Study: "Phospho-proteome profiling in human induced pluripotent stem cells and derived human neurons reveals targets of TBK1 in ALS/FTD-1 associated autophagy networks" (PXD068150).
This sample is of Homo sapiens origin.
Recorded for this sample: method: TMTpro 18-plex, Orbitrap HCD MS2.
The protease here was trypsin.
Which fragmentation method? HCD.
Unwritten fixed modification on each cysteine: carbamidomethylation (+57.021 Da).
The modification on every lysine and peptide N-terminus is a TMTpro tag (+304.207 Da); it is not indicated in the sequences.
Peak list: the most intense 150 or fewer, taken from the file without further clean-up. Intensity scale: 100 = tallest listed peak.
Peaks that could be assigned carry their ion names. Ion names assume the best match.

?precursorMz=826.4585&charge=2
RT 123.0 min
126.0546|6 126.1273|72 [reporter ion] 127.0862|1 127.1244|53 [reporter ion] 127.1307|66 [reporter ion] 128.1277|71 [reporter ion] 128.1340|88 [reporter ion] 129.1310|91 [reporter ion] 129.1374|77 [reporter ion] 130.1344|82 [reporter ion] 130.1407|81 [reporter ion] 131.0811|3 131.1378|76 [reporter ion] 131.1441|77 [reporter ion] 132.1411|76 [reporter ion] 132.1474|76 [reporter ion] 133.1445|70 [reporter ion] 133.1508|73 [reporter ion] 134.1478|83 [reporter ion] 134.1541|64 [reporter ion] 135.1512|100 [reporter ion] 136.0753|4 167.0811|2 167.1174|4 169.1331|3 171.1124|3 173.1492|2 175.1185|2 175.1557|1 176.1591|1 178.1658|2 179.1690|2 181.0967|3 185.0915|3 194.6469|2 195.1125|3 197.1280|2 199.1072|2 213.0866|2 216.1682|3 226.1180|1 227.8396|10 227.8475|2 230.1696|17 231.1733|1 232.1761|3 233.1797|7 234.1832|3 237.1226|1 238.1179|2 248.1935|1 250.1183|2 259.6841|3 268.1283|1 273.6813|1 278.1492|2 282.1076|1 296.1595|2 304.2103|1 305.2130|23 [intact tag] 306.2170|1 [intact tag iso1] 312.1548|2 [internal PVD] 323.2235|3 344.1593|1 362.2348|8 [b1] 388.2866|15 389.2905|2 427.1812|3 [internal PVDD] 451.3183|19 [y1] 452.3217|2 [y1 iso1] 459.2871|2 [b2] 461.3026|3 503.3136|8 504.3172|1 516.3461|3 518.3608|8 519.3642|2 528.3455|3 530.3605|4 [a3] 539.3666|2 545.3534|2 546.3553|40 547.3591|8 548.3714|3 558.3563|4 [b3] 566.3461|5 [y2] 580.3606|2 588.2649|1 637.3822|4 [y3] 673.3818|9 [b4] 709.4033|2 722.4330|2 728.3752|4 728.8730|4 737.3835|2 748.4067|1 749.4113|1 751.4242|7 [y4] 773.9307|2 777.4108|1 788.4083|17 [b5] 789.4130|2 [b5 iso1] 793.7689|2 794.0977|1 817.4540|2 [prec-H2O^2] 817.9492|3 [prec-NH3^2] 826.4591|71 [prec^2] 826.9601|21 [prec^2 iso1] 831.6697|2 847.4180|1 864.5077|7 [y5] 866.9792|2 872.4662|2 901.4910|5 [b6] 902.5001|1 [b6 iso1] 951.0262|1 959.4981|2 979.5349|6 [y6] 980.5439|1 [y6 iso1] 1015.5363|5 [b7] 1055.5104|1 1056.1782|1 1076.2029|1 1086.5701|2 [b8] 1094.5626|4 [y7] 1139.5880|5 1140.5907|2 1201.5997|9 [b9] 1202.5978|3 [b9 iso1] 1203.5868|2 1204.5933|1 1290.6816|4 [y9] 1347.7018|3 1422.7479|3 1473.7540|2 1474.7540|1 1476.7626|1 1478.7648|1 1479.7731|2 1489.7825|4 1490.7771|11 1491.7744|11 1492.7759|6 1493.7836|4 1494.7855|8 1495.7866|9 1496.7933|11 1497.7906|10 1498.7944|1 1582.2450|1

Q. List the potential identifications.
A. GPVDDINADK (confidence 0.99)

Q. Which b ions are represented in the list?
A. b1, b2, b3, b4, b5, b6, b7, b8 and b9.

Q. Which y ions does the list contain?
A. y1, y2, y3, y4, y5, y6, y7 and y9.

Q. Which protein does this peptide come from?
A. Isoform 2 of IST1 homolog (IST1, P53990-2), residues 252 to 261.